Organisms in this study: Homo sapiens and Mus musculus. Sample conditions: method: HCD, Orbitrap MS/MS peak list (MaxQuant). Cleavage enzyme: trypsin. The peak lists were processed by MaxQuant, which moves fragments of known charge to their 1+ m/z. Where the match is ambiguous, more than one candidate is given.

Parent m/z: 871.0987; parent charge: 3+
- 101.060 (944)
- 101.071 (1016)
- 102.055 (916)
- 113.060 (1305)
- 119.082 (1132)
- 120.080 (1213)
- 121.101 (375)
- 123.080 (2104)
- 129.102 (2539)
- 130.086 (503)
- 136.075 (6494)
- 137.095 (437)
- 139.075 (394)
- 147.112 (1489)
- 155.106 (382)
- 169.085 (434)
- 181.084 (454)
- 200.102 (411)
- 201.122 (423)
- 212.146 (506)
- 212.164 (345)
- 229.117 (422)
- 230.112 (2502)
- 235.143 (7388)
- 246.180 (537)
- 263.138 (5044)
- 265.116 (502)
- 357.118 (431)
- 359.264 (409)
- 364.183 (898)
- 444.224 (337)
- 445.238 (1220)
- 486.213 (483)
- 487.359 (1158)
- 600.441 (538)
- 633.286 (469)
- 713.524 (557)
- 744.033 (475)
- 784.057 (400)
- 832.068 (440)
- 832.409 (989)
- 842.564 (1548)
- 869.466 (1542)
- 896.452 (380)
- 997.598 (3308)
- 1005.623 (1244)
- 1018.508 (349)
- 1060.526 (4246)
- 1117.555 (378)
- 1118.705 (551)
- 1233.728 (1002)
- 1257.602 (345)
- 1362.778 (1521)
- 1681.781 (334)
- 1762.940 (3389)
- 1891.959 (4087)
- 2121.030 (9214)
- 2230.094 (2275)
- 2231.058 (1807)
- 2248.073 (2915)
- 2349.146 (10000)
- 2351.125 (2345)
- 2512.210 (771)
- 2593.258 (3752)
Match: no confident match